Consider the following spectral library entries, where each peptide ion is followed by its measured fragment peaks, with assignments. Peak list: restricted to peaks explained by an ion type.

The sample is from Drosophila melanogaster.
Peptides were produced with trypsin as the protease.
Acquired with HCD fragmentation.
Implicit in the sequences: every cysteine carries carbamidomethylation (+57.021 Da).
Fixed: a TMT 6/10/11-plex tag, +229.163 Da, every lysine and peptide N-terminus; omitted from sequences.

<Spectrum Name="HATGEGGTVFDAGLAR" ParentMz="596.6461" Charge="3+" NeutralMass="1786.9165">
<mzs>120.081 141.066 158.093 159.077 175.119 187.072 198.088 216.098 219.637 229.130 230.170 242.150 244.093 246.156 261.156 263.103 270.161 289.667 298.672 339.235 354.189 357.177 363.193 367.230 382.699 391.161 391.704 399.236 410.272 416.262 420.215 438.267 461.734 470.273 487.300 539.316 602.327 697.385 725.380 749.395 782.401 811.428 839.423 848.464 912.475 922.461 940.471 1063.556</mzs>
<intensities>51 7 10 10 35 12 14 5 6 15 22 8 21 5 9 9 9 9 20 9 6 6 19 51 12 6 29 5 6 20 17 33 22 5 100 27 50 14 28 80 15 6 27 23 10 24 9 7</intensities>
<label>"immonium F" "int. TG-18" "y1-17" "int. TG" "y1" "int. GE" "int. GGT-18" "int. GGT" "b2^2+" "y2-17" "intact tag" "int. AGL" "int. GEG" "y2" "b3-18^2+" "int. FD" "b3^2+" "b4-18^2+" "b4^2+" "a1" "b5-18^2+" "int. DAGL" "b5^2+" "b1" "b6-18^2+" "int. FDAG" "b6^2+" "y4-17" "a2" "y4" "b7^2+" "b2" "b8-18^2+" "y5-17" "y5" "b3" "y6" "a5" "b5" "y7" "b6" "a7" "b7" "y8" "a8" "b8-18" "b8" "y11"</label>
</Spectrum>
Assignment confidence: very high

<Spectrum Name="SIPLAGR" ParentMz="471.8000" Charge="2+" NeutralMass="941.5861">
<mzs>112.087 157.109 158.093 175.119 183.150 211.145 215.114 230.170 232.141 257.161 282.182 286.151 289.208 303.178 317.203 339.204 399.236 402.292 412.277 416.262 430.287 462.797 496.289 513.315 527.341 609.374 612.430 626.399 640.425 683.468 711.462 768.484</mzs>
<intensities>15 4 34 52 23 23 15 33 6 3 18 18 14 7 54 5 5 23 5 3 100 3 28 48 7 3 13 12 36 3 13 4</intensities>
<label>"immonium R-17" "y1-18" "y1-17" "y1" "int. IP-28" "int. IP" "y2-17" "intact tag" "y2" "y5^2+" "int. PLA" "y3-17" "a1" "y3" "b1" "int. PLAG" "y4-17" "a2" "b2-18" "y4" "b2" "precursor-18^2+" "y5-17" "y5" "b3" "y6-17" "a4" "y6" "b4" "a5" "b5" "b6"</label>
</Spectrum>
Assignment confidence: very high

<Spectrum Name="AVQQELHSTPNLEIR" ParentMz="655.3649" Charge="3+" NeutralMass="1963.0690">
<mzs>110.072 158.093 175.119 207.088 212.103 223.156 225.099 230.171 240.098 251.151 258.109 271.177 273.212 288.204 301.208 325.188 372.282 400.277 454.231 500.341 518.294 528.336 552.805 561.811 603.329 627.346 644.374 717.881 724.400 741.427 757.443 768.411 785.438 842.475 870.527 898.522 911.496 929.507 1066.566 1179.650</mzs>
<intensities>100 6 23 5 12 3 8 11 5 5 3 4 4 23 11 6 4 24 8 3 6 33 6 3 5 3 3 2 4 34 16 2 64 15 7 28 4 47 18 5</intensities>
<label>"immonium H" "y1-17" "y1" "int. HS-18" "int. PN" "int. LH-28" "int. HS" "intact tag" "int. QE-18" "int. LH" "int. QE" "y2-17" "a1" "y2" "b1" "int. PNL" "a2" "b2" "int. PNLE" "a3" "b7^2+" "b3" "b8-18^2+" "b8^2+" "b9-18^2+" "y5-17" "y5" "b11^2+" "y6-17" "y6" "a5" "b5-17" "b5" "y7" "a6" "b6" "y8-18" "y8" "y9" "y10"</label>
</Spectrum>
Assignment confidence: very high

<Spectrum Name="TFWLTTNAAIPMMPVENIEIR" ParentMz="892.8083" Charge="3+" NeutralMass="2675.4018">
<mzs>120.081 159.092 175.119 230.170 288.204 326.172 478.288 664.368 777.451 860.491 872.492 961.541 969.538 1093.591 1164.627 1235.664 1236.670 1328.671</mzs>
<intensities>100 65 49 82 22 13 27 75 67 15 16 12 52 18 17 13 14 71</intensities>
<label>"immonium F" "immonium W" "y1" "intact tag" "y2" "int. PVE" "b2" "b3" "b4" "b5-18" "y7" "b6-18" "y8" "b7" "b8" "b9" "b9 isotope" "y11"</label>
</Spectrum>
Assignment confidence: very high